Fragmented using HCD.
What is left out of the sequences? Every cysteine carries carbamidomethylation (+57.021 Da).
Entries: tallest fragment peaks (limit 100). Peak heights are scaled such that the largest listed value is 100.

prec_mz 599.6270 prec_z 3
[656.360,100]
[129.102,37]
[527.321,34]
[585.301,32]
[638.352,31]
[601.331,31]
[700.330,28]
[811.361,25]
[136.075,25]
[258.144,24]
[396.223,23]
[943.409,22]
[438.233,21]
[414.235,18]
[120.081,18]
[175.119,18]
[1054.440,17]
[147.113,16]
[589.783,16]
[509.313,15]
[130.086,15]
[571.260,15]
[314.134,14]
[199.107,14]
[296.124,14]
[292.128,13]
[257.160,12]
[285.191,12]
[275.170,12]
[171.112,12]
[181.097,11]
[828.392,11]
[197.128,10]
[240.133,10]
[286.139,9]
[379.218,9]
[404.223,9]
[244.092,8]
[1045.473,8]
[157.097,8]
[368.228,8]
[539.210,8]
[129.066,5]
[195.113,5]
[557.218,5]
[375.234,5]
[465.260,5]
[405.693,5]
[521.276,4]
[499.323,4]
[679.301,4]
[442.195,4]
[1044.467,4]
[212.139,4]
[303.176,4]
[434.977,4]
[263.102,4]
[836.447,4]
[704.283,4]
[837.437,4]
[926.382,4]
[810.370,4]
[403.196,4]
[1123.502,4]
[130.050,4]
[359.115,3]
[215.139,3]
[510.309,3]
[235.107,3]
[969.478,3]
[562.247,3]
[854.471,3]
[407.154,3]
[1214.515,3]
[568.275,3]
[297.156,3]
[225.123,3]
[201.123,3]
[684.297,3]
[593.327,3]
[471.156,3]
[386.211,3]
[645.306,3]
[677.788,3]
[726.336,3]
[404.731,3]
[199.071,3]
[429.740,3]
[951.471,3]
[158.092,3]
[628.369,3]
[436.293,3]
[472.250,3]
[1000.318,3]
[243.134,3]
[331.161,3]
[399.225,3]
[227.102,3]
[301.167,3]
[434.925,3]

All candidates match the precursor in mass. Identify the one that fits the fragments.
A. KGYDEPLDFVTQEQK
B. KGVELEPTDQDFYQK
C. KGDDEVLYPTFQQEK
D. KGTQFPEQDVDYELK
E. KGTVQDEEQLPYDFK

Best fit: B
Number of matched b and y ions: 2 for A, 15 for B, 1 for C, 1 for D and 1 for E.

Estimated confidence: 99%
Ions assigned: [(120.081, "imm F"), (129.102, "y1-H2O"), (130.086, "y1-NH3"), (136.075, "imm Y"), (147.113, "y1"), (157.097, "internal GV"), (199.107, "b4-NH3++"), (215.139, "internal EL-CO"), (225.123, "internal EL-H2O"), (227.102, "internal EP"), (235.107, "internal DF-CO"), (243.134, "internal EL"), (244.092, "internal DQ"), (257.160, "y2-H2O"), (258.144, "y2-NH3"), (263.102, "internal DF"), (275.170, "y2"), (285.191, "b3"), (286.139, "internal GVE"), (292.128, "internal YQ"), (296.124, "internal PTD-H2O"), (314.134, "internal PTD"), (396.223, "b4-H2O"), (399.225, "internal GVEL"), (405.693, "y6-H2O++"), (414.235, "b4"), (438.233, "y3"), (442.195, "internal PTDQ"), (499.323, "a5"), (509.313, "b5-H2O"), (527.321, "b5"), (557.218, "internal PTDQD"), (562.247, "y9-H2O++"), (568.275, "y4-NH3"), (571.260, "y9++"), (585.301, "y4"), (628.369, "a6"), (638.352, "b6-H2O"), (656.360, "b6"), (700.330, "y5"), (704.283, "internal PTDQDF"), (810.370, "y6-H2O"), (811.361, "y6-NH3"), (828.392, "y6"), (836.447, "b8-H2O"), (837.437, "b8-NH3"), (854.471, "b8"), (926.382, "y7-NH3"), (943.409, "y7"), (951.471, "b9-H2O"), (969.478, "b9"), (1044.467, "y8"), (1123.502, "y9-H2O")]